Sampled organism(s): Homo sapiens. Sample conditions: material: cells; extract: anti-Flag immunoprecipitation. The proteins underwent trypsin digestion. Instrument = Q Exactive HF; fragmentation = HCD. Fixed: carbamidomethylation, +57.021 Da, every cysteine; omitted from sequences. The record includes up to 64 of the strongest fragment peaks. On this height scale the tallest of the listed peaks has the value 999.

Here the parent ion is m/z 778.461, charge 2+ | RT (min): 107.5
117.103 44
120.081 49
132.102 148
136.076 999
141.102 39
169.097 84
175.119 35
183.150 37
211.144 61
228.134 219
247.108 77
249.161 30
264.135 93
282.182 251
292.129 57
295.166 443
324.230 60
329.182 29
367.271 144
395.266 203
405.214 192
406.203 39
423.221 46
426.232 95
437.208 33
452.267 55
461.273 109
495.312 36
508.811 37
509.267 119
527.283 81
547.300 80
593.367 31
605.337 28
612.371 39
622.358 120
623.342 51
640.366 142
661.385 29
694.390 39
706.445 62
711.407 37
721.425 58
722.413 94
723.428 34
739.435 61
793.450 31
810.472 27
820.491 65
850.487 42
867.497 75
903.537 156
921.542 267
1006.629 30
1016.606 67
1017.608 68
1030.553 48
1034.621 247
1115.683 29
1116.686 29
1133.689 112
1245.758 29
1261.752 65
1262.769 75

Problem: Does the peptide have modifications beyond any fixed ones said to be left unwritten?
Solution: No, there is none to report.

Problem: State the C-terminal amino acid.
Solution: Leucine or isoleucine, written L/I.

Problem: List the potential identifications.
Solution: {"APLIPTLNTIVQYL": "99%"}

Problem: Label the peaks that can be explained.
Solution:
  136.076 imm(Y)
  295.166 y2
  921.542 b9
  282.182 b3
  1034.621 b10
  228.134 internal-LN
  395.266 b4
  405.214 y3-H2O
  903.537 b9-H2O
  132.102 y1
  367.271 a4
  640.366 internal-PTLNTI
  1133.689 b11
  426.232 internal-PTLN
  264.135 internal-QY-CO
  169.097 b2
  527.283 internal-PTLNT
  1017.608 b10-NH3
  1016.606 b10-H2O
  820.491 b8
  1261.752 b12
  706.445 b7
  211.144 internal-PL
  324.230 internal-PLI
  292.129 internal-QY
  423.221 y3
  141.102 a2
  183.150 internal-PL-CO
  593.367 b6
  1006.629 a10
  329.182 internal-TLN
  1116.686 b11-H2O M+1
  1115.683 b11-H2O

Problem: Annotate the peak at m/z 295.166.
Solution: That peak, m/z 295.166, is y2: the last 2 residues (YL), charge 1+.

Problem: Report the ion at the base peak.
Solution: That's imm(Y) at m/z 136.076, in other words the immonium ion of tyrosine.

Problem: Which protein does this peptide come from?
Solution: Transmembrane protein 209 (TMEM209, Q96SK2), residues 388 to 401.